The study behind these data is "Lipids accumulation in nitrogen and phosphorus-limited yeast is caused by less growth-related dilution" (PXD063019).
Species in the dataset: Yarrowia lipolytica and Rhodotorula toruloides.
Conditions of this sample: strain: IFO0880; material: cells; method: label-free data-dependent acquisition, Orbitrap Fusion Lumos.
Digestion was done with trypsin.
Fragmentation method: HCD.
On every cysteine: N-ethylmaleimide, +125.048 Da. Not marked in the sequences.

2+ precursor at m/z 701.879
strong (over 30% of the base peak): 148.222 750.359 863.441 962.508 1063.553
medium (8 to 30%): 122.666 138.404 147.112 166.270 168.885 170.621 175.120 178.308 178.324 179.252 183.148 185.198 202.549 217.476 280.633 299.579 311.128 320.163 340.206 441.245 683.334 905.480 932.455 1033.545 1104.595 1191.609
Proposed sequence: AVQAAVLTGQTSEK
Chance of being right: 90%
Mods: none
Backbone bonds with an ion: 5 of 13
Precursor neutral mass: 1401.743 Da
Peptide ends: one end was not made by the enzyme
Order taken from the database: A1-A4, T8-E13
Assignments: y8 = 863.441, y7 = 750.359, y9 = 962.508, y10 = 1033.545, b5 = 441.245, y1 = 147.112